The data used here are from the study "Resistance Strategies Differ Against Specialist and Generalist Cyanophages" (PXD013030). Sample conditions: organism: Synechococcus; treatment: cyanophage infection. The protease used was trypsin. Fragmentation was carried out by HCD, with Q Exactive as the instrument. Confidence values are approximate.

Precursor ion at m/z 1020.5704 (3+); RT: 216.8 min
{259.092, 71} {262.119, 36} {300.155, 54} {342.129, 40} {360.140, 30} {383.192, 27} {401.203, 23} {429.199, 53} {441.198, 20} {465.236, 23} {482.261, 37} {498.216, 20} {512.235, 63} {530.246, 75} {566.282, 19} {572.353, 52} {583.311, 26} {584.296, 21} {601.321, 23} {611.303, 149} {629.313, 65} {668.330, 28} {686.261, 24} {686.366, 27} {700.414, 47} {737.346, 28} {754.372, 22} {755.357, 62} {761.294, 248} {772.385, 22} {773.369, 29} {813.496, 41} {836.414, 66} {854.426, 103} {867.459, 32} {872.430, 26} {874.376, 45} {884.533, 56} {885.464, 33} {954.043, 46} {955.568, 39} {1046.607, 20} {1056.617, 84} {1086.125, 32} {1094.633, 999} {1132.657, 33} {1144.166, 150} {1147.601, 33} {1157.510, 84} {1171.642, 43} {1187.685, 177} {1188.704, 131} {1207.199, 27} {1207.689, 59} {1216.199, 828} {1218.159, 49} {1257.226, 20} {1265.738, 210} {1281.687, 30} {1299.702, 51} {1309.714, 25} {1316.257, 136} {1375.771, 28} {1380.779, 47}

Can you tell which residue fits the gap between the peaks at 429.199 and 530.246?
The gap equals 101.047 and corresponds to threonine (T), which has a residue mass of 101.048.

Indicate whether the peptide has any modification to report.
No, there is none to report.

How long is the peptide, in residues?
It has 29 residues.

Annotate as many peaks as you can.
259.09 = internal EE, 300.16 = b3, 342.13 = internal EET-H2O, 360.14 = internal EET, 401.20 = a4, 429.20 = b4, 512.24 = b5-H2O, 530.25 = b5, 572.35 = y5, 601.32 = a6, 611.30 = b6-H2O, 629.31 = b6, 668.33 = b7-H2O, 700.41 = y6, 755.36 = b8-H2O, 773.37 = b8, 813.50 = y7, 854.43 = b9-H2O, 872.43 = b9, 884.53 = y8, 954.04 = y17++, 955.57 = y9, 1056.62 = y10, 1086.13 = y20-NH3++, 1094.63 = y20++, 1144.17 = y21++, 1171.64 = y11, 1187.69 = y22++, 1207.20 = y23-H2O++, 1207.69 = y23-NH3++, 1216.20 = y23++, 1257.23 = y24-NH3++, 1265.74 = y24++, 1281.69 = y12-H2O, 1299.70 = y12, 1309.71 = b13, 1316.26 = y25++, 1380.78 = y26++

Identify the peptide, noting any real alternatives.
GLEETVGSVPALRPQLIQDTAALQGLVQR (confidence 99%)

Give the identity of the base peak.
m/z 1094.633 is labelled y20++, which refers to the last 20 residues (PALRPQLIQDTAALQGLVQR), charge 2+.

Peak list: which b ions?
b3, b4, b5, b6, b8, b9 and b13.

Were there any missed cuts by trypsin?
Missed sites: 0.

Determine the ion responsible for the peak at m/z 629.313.
The signal at m/z 629.313 corresponds to b6, namely the first 6 residues (GLEETV), charge 1+.